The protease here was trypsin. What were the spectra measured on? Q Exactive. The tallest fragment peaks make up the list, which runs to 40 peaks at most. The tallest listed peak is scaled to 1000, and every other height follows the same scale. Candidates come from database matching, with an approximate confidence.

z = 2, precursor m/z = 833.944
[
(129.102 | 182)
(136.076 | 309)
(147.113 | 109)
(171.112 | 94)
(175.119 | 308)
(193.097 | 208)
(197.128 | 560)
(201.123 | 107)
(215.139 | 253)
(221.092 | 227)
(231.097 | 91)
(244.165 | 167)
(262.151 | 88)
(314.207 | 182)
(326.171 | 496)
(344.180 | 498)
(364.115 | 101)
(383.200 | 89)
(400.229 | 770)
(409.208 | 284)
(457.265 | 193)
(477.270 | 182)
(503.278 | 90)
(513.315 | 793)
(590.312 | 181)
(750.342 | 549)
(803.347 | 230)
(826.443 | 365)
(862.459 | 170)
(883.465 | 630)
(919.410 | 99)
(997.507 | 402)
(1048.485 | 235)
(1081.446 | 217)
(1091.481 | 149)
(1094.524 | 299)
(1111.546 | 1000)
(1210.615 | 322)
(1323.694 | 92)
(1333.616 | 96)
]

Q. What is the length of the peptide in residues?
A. Residue count: 16.

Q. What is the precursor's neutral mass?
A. From (m/z − 1.00728) × 2 we get 1665.873 Da.

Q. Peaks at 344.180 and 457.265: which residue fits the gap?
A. The two peaks differ by 113.085; this matches leucine or isoleucine (L/I), residue mass 113.084.

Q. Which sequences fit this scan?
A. LTELVNNGPTDLPGAR
Match confidence: near certain

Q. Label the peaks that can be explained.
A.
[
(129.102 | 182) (n/a)
(136.076 | 309) (n/a)
(147.113 | 109) (n/a)
(171.112 | 94) (n/a)
(175.119 | 308) (y1)
(193.097 | 208) (n/a)
(197.128 | 560) (b2-H2O)
(201.123 | 107) (n/a)
(215.139 | 253) (b2)
(221.092 | 227) (n/a)
(231.097 | 91) (int(TE))
(244.165 | 167) (n/a)
(262.151 | 88) (n/a)
(314.207 | 182) (n/a)
(326.171 | 496) (b3-H2O)
(344.180 | 498) (b3)
(364.115 | 101) (n/a)
(383.200 | 89) (y4-NH3)
(400.229 | 770) (y4)
(409.208 | 284) (n/a)
(457.265 | 193) (b4)
(477.270 | 182) (n/a)
(503.278 | 90) (n/a)
(513.315 | 793) (y5)
(590.312 | 181) (n/a)
(750.342 | 549) (n/a)
(803.347 | 230) (n/a)
(826.443 | 365) (y8)
(862.459 | 170) (n/a)
(883.465 | 630) (y9)
(919.410 | 99) (n/a)
(997.507 | 402) (y10)
(1048.485 | 235) (n/a)
(1081.446 | 217) (n/a)
(1091.481 | 149) (n/a)
(1094.524 | 299) (y11-NH3)
(1111.546 | 1000) (y11)
(1210.615 | 322) (y12)
(1323.694 | 92) (y13)
(1333.616 | 96) (n/a)
]

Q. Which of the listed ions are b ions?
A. b2, b3 and b4.

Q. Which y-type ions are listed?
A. y1, y4, y5, y8, y9, y10, y11, y12 and y13.

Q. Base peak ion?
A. Ion y11 is the peak at m/z 1111.546: the last 11 residues (NNGPTDLPGAR), charge 1+.